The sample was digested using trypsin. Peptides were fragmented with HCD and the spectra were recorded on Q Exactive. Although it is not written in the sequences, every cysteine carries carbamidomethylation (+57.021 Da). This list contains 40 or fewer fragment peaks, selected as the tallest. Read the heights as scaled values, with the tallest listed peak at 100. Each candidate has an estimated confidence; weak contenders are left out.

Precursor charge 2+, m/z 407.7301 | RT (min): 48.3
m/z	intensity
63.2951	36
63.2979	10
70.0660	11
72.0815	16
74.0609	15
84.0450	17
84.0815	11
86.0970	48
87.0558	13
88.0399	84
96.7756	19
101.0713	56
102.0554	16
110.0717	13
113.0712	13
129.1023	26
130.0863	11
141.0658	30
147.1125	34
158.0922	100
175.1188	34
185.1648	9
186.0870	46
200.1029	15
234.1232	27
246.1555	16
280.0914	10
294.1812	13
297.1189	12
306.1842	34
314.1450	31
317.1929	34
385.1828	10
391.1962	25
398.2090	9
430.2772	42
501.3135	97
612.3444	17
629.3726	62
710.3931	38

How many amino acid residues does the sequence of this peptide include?
8 residues in total.

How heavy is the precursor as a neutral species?
Taking the proton mass 1.00728 off the m/z and then multiplying by 2 gives 813.446 Da.

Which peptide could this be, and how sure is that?
NAQALAAR (firm, 99%)

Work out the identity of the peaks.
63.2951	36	?
63.2979	10	?
70.0660	11	?
72.0815	16	?
74.0609	15	?
84.0450	17	Imm-Q-NH3
84.0815	11	?
86.0970	48	Imm-L/I
87.0558	13	a1+
88.0399	84	?
96.7756	19	?
101.0713	56	Imm-Q
102.0554	16	?
110.0717	13	?
113.0712	13	?
129.1023	26	?
130.0863	11	?
141.0658	30	?
147.1125	34	?
158.0922	100	a2+
175.1188	34	y1+
185.1648	9	?
186.0870	46	b2+
200.1029	15	AQ internal
234.1232	27	?
246.1555	16	y2+
280.0914	10	?
294.1812	13	?
297.1189	12	b3-NH3+
306.1842	34	?
314.1450	31	b3+
317.1929	34	y3+
385.1828	10	b4+
391.1962	25	?
398.2090	9	?
430.2772	42	y4+
501.3135	97	y5+
612.3444	17	y6-NH3+
629.3726	62	y6+
710.3931	38	?

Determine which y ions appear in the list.
y1, y2, y3, y4, y5 and y6.